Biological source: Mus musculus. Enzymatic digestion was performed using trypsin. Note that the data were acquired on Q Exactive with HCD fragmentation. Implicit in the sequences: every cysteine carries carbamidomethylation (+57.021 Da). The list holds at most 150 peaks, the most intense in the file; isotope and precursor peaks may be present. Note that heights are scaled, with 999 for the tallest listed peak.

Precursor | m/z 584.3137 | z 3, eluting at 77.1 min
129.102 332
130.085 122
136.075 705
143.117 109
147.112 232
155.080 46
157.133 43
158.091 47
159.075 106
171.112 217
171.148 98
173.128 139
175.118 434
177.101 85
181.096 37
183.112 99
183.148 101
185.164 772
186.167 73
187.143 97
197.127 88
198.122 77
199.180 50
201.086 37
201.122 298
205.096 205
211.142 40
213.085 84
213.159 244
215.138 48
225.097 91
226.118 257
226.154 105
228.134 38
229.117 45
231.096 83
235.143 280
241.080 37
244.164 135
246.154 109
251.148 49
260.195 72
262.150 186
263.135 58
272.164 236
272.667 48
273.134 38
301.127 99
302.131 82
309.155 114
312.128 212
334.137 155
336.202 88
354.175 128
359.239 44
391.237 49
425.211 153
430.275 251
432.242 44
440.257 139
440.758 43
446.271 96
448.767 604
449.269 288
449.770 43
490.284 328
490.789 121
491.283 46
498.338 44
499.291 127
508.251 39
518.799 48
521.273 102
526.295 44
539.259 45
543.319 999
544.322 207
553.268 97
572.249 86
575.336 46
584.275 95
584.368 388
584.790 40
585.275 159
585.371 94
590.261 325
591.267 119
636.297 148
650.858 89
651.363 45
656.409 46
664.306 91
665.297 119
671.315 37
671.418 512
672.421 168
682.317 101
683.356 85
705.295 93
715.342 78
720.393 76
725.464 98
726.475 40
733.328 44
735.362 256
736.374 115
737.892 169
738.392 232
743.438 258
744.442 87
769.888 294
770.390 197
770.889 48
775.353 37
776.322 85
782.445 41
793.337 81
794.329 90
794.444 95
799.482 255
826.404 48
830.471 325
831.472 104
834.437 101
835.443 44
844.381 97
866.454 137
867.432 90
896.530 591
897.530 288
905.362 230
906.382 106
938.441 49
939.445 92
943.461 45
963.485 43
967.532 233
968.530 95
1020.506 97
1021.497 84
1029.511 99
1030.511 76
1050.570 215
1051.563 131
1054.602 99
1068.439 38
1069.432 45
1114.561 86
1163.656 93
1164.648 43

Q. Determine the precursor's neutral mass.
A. Taking the proton mass 1.00728 off the m/z and then multiplying by 3 gives 1749.919 Da.

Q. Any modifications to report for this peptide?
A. Yes, as follows: oxidation on M7.

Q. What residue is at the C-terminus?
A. Arginine (R)

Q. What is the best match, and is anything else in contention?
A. VLSSHLM(ox)HSSLPGLTR
Probability: 0.99

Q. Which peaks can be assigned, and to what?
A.
  158.091 y1-17
  175.118 y1
  185.164 a2
  186.167 a2 isotope
  213.159 b2
  272.164 y5^2+
  272.667 y5^2+ isotope
  312.128 int(SSH)
  425.211 int(LSSH)
  446.271 y4
  526.295 y5-17
  539.259 b10-18^2+
  543.319 y5
  544.322 y5 isotope
  656.409 y6
  737.892 y14-64^2+
  738.392 b14^2+
  743.438 y7
  744.442 y7 isotope
  769.888 y14^2+
  770.390 y14^2+ isotope
  770.889 y14^2+ 2nd isotope
  830.471 y8
  831.472 y8 isotope
  967.532 y9
  968.530 y9 isotope
  1050.570 y10-64
  1114.561 y10
  1163.656 y11-64